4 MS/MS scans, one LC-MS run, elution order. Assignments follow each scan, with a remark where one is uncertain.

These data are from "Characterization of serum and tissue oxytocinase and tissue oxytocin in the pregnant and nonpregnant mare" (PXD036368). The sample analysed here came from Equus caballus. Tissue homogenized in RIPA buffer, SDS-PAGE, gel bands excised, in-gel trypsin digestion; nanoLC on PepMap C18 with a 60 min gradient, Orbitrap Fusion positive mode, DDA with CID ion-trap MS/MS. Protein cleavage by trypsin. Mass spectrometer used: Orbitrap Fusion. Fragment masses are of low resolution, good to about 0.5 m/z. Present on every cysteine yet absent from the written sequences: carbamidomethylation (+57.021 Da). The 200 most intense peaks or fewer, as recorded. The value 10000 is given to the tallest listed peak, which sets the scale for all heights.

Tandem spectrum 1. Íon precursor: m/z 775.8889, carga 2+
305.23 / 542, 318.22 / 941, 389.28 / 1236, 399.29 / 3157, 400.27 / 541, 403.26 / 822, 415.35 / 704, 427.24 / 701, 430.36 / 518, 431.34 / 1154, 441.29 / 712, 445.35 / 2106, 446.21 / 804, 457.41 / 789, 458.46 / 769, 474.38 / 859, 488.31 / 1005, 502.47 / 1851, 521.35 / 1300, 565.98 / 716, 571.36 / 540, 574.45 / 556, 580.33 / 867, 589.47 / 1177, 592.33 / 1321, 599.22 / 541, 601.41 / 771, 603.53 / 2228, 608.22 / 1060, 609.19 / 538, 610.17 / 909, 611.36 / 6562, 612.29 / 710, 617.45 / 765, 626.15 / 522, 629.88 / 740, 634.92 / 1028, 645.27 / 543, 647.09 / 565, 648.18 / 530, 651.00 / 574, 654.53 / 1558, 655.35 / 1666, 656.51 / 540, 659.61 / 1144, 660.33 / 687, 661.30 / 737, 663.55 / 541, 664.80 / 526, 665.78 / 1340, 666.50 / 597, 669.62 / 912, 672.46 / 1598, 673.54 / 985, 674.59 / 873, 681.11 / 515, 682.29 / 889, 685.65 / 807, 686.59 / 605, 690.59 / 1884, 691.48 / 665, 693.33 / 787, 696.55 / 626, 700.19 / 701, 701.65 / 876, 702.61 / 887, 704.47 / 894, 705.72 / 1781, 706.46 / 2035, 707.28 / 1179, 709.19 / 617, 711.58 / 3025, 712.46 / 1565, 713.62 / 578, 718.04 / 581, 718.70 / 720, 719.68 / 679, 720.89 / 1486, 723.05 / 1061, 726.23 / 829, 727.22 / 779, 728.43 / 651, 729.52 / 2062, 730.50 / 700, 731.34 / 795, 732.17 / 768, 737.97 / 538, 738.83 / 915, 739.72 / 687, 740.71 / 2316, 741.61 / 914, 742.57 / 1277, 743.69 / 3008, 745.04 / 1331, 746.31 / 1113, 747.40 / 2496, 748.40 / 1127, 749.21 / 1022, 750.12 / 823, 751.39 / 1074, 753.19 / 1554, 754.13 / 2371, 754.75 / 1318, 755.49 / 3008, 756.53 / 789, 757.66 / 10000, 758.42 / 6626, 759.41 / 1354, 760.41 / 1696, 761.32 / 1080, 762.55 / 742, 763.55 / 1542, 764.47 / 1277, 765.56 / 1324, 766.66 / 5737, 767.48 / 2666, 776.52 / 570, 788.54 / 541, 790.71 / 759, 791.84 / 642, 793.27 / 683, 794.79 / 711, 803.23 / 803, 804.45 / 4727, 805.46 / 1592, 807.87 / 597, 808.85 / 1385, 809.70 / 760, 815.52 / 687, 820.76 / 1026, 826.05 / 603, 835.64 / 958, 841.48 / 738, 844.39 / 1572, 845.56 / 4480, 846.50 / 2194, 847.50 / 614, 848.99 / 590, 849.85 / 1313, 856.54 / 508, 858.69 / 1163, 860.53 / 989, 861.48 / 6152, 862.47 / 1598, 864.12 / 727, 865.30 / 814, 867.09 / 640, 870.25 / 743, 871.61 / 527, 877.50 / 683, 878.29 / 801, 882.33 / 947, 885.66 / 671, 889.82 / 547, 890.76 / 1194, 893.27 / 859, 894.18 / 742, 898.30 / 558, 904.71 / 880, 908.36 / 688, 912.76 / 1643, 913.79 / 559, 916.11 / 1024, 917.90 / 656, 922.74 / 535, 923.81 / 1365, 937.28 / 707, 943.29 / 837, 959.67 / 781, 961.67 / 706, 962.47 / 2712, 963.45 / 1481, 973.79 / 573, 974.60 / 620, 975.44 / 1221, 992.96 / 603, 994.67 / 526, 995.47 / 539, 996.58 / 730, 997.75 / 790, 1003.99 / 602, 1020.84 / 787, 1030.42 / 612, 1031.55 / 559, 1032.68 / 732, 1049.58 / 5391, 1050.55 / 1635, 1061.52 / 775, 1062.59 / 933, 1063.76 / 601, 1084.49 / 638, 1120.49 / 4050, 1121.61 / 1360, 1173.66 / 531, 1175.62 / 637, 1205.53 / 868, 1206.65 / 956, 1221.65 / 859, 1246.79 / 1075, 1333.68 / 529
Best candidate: LGFIASTGPN(+0.98)ASESAK [0.98]
Formula: C67H107N17O25; Error: +0.5 ppm; Bonds covered: 10 of 15; Precursor neutral mass: 1549.763 Da; Residues the ladder does not order: L1-F3, P9-N10, S12-E13, A15-K16
Ions assigned: 305.23 is y3, 318.22 is b3, 431.34 is b4, 474.38 is a5, 502.47 is b5, 521.35 is y5, 571.36 is b6-H2O, 589.47 is b6, 592.33 is y6, 672.46 is b7-H2O, 690.59 is b7, 691.48 is b7 isotope, 729.52 is b8-H2O, 730.50 is b8-H2O isotope, 747.40 is b8, 748.40 is b8 isotope, 766.66 is prec-H2O++, 804.45 is y8, 805.46 is y8 isotope, 844.39 is b9 or y9-NH3, 861.48 is y9, 862.47 is y9 isotope, 959.67 is b10, 962.47 is y10, 963.45 is y10 isotope, 1049.58 is y11, 1050.55 is y11 isotope, 1120.49 is y12, 1121.61 is y12 isotope, 1246.79 is b13, 1333.68 is b14

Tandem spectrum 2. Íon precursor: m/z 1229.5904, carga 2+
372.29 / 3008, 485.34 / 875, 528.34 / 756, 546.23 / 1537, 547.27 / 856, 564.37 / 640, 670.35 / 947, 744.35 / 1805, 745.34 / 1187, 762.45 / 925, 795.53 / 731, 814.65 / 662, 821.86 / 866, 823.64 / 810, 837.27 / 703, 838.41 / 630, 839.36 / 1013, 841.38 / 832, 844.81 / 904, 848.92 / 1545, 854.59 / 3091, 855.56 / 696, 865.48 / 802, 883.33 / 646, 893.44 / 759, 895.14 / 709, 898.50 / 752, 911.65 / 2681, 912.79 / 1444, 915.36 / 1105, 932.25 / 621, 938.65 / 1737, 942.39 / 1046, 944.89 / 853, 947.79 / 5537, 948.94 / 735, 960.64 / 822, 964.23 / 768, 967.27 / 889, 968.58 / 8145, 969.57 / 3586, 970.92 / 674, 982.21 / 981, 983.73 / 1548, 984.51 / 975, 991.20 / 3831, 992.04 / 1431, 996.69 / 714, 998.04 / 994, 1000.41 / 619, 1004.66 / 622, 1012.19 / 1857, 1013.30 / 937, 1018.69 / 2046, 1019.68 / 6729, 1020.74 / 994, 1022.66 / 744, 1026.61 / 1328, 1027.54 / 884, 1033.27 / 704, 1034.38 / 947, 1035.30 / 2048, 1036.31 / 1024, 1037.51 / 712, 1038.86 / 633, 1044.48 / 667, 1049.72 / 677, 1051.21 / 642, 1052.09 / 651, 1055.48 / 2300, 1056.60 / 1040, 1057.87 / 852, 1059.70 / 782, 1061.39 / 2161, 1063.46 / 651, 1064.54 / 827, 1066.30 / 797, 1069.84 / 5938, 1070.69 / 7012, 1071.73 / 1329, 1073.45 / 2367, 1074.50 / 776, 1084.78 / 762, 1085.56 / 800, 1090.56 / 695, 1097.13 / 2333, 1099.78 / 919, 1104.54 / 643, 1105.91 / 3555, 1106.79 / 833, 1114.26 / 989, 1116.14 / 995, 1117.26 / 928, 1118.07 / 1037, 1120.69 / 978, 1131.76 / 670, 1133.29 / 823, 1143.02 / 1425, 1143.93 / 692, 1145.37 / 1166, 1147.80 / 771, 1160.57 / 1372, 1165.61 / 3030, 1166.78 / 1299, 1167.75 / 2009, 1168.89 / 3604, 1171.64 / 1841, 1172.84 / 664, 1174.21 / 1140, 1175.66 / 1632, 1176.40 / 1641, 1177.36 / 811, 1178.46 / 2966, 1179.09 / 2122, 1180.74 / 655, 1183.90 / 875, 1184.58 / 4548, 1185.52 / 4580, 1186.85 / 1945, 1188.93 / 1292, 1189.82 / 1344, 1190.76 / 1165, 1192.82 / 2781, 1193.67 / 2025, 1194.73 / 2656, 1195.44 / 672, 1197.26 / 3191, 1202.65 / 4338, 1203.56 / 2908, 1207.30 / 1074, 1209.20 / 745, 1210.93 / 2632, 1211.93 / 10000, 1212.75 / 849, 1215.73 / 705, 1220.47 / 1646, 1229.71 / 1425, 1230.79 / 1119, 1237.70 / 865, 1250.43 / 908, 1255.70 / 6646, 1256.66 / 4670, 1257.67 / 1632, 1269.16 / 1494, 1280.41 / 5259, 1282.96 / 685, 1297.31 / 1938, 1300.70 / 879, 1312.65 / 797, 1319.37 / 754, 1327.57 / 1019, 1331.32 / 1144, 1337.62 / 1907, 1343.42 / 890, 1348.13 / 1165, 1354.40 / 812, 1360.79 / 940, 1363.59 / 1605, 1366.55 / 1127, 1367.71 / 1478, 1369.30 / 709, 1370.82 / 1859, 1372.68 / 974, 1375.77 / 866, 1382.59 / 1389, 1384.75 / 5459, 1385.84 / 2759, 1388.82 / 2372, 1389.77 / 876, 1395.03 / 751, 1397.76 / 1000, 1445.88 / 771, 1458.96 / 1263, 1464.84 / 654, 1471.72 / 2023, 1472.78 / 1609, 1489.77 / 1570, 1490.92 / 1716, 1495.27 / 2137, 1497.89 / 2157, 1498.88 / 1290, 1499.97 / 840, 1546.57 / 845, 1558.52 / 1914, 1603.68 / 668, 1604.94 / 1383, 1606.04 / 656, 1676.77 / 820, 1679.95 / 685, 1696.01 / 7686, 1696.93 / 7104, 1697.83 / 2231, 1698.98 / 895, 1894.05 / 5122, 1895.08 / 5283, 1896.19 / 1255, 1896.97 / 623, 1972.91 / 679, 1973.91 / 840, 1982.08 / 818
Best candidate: CSATGSPTPTLEWTGGPSGQLPQK via the M+1 peak [0.99]
Formula: C105H165N29O37S; Bonds covered: 14 of 23; Precursor neutral mass: 2457.166 Da (M+1 peak); Residues the ladder does not order: C1-S2, A3-T4, P7-T8, P9-T10, W13-T14, P17-S18, G19-Q20, P22-K24
Ions assigned: 372.29 is y3, 485.34 is y4, 546.23 is b6-H2O, 564.37 is b6, 670.35 is y6, 744.35 is b8-H2O, 762.45 is b8, 841.38 is b9-H2O, 854.59 is y8, 855.56 is y8 isotope, 911.65 is y9, 912.79 is y9 isotope, 942.39 is b10-H2O, 947.79 is y18++, 968.58 is y10, 969.57 is y10 isotope, 991.20 is y19++, 1019.68 is y20++, 1055.48 is b11-H2O, 1056.60 is b11-H2O isotope, 1073.45 is b11, 1074.50 is b11 isotope, 1105.91 is y22++, 1184.58 is b12-H2O, 1202.65 is b12, 1203.56 is b12 isotope, 1237.70 is y12-H2O, 1255.70 is y12, 1256.66 is y12 isotope, 1367.71 is y13-NH3, 1384.75 is y13, 1385.84 is y13 isotope, 1471.72 is b14-H2O, 1472.78 is b14-H2O isotope, 1489.77 is b14, 1490.92 is b14 isotope, 1497.89 is y14, 1498.88 is y14 isotope, 1603.68 is b16, 1696.01 is y16, 1696.93 is y16 isotope, 1894.05 is y18, 1895.08 is y18 isotope, 1972.91 is b20, 1973.91 is b20 isotope

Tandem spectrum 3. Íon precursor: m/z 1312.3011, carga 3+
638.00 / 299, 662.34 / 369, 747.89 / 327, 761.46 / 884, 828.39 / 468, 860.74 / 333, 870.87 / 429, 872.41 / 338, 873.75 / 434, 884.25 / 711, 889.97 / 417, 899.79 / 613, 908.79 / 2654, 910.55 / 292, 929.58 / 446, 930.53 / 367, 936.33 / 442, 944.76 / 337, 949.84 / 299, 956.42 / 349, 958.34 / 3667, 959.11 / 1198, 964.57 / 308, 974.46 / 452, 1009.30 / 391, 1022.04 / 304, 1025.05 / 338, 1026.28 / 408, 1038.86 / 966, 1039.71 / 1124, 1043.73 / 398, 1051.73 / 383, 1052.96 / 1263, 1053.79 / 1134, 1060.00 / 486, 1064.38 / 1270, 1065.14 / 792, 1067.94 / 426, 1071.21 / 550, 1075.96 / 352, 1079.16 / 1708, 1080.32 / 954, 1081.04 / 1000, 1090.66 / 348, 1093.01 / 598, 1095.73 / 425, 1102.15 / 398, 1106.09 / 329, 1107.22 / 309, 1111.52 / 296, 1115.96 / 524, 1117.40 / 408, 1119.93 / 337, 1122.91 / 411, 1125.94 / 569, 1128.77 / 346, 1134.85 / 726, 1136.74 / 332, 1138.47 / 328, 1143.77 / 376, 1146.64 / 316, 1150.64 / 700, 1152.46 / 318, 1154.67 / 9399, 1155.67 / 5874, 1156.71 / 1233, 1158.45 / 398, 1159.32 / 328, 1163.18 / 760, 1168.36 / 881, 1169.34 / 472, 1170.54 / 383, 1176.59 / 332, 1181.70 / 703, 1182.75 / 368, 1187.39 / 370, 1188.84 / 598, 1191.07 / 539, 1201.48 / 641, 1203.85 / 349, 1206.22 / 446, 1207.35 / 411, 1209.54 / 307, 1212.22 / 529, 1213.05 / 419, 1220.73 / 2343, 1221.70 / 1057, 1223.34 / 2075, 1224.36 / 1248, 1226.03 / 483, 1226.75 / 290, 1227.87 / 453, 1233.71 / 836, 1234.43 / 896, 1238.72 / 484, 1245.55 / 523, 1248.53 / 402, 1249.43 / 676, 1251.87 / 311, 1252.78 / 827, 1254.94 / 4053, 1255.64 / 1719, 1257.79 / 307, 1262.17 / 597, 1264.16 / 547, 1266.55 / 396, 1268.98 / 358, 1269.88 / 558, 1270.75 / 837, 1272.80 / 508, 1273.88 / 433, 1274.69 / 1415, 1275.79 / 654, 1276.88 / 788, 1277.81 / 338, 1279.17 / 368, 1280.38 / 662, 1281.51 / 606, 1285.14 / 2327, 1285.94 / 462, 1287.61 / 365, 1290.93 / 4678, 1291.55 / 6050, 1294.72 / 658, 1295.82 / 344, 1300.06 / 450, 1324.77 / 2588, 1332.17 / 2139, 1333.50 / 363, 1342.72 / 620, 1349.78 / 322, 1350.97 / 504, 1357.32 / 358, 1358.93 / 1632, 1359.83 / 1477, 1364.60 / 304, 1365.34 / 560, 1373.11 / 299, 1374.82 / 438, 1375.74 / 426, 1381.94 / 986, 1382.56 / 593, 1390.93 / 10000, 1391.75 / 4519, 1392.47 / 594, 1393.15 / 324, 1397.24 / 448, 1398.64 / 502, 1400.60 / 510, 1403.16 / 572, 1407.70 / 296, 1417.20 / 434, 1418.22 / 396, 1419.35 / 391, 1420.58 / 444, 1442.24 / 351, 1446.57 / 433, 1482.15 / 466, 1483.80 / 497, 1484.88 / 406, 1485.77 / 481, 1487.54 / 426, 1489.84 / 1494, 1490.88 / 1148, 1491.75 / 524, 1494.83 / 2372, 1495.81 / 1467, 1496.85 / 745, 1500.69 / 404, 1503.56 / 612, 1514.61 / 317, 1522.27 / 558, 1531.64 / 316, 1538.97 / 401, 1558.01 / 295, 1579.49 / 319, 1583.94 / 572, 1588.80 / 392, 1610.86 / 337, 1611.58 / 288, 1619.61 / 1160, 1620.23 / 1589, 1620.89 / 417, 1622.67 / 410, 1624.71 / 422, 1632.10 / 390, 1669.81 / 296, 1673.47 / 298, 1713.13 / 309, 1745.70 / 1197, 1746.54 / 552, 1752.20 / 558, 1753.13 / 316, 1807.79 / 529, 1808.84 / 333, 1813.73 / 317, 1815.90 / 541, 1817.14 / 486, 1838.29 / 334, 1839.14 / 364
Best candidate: ATPYTYPVPLRDDGNM(+15.99)PDVPSHPQDPQGPSLEWLK via the M+1 peak [0.50] / ATPYTYPVPLRDDGNM(+15.99)PDVPSHPQDPQ(+0.98)GPSLEWLK [0.10] / ATPYTYPVPLRDDGNM(+15.99)PDVPSHPQ(+0.98)DPQGPSLEWLK [0.05]
A deamidated peptide is hard to tell from a heavier isotope of the unmodified one.
Precursor neutral mass: 3933.881 Da (M+1 peak)
Ions assigned (first sequence): 908.79 is y16++, 929.58 is y8, 958.34 is y17++, 1039.71 is y9-H2O, 1064.38 is y19++, 1154.67 is y10, 1155.67 is y10 isotope, 1220.73 is b22++, 1223.34 is y22++, 1254.94 is y33+++, 1374.82 is b12, 1375.74 is b12 isotope, 1381.94 is b25-H2O++, 1390.93 is b25++, 1489.84 is b13, 1490.88 is b13 isotope, 1494.83 is y13, 1495.81 is y13 isotope, 1619.61 is y29++, 1807.79 is b16, 1808.84 is b16 isotope, 1815.90 is y16

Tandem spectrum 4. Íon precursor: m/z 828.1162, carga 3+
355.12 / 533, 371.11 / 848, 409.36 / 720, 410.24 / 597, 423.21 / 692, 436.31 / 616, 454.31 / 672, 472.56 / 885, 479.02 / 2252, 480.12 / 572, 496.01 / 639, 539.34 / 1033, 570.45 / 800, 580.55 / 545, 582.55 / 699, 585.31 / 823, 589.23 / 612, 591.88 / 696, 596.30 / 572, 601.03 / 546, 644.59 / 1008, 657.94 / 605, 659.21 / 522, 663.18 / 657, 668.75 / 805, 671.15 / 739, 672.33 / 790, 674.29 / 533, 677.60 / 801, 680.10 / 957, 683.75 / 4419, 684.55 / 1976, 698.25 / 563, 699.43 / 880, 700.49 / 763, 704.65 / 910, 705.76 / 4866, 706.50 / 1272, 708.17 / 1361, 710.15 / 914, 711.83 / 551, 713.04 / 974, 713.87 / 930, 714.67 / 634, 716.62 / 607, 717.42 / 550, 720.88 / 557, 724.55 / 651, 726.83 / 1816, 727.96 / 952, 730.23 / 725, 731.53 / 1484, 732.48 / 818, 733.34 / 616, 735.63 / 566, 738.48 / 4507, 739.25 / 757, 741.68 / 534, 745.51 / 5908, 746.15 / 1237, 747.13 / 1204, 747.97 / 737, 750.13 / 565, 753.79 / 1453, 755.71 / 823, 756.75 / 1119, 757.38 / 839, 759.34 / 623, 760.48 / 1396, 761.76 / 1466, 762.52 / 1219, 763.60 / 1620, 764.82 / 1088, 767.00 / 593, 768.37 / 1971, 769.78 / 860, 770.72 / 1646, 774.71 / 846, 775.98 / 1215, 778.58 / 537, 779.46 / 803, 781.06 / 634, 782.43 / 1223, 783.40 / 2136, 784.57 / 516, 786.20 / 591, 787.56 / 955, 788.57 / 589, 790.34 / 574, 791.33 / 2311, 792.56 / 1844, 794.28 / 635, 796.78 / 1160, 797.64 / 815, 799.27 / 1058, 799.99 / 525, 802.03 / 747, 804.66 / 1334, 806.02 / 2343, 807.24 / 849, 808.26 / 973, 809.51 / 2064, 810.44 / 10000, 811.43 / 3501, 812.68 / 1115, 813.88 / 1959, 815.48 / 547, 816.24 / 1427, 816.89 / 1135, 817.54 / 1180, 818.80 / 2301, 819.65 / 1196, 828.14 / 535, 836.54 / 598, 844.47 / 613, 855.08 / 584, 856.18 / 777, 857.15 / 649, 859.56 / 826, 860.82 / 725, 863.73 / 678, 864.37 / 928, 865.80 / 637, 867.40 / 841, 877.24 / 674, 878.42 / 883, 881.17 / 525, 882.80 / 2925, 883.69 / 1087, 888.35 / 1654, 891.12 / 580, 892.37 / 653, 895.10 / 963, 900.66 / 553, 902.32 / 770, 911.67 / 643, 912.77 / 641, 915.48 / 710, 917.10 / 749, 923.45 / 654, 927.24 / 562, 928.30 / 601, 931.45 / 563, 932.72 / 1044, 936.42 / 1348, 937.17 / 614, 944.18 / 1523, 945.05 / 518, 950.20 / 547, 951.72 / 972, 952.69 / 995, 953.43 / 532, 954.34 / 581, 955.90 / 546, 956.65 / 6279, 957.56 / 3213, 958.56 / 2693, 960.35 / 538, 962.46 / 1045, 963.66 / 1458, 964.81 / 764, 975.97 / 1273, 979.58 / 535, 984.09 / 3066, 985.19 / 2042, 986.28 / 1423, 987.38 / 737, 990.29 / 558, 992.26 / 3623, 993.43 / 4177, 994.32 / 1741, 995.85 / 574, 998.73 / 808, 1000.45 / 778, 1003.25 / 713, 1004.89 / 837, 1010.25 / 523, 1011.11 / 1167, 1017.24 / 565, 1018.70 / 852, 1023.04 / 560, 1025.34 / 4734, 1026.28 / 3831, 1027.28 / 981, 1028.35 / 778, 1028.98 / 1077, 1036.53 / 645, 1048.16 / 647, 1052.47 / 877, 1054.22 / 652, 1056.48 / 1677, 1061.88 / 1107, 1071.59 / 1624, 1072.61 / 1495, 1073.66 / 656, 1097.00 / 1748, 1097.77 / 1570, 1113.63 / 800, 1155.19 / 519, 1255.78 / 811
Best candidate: VGVDGAAFLQIPAEGVPAYISLHR via the M+2 peak [0.30]
Precursor neutral mass: 2481.327 Da (M+2 peak)
Ions assigned: 371.11 is b4, 705.76 is y13++, 859.56 is y7, 882.80 is y16++, 956.65 is y8, 957.56 is y8 isotope, 1071.59 is b11